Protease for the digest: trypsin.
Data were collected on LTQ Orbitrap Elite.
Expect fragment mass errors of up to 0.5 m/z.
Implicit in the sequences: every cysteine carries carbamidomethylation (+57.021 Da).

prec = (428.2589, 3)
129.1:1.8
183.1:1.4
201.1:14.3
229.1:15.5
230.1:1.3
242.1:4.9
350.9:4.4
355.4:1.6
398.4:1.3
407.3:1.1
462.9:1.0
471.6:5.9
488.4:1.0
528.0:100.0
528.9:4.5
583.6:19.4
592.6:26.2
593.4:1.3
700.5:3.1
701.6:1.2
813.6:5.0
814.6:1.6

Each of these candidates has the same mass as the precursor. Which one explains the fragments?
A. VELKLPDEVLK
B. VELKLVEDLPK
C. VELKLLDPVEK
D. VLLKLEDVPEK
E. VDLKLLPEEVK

A, peptide VELKLPDEVLK.

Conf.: 99%
Ions assigned:
528.0,y9++
592.6,y10++
583.6,b5 or y10-H2O++
229.1,b2
201.1,a2
471.6,y8++
813.6,y7
242.1,y2-H2O
350.9,y6++
700.5,y6
814.6,y7 iso1
701.6,y6 iso1
488.4,y4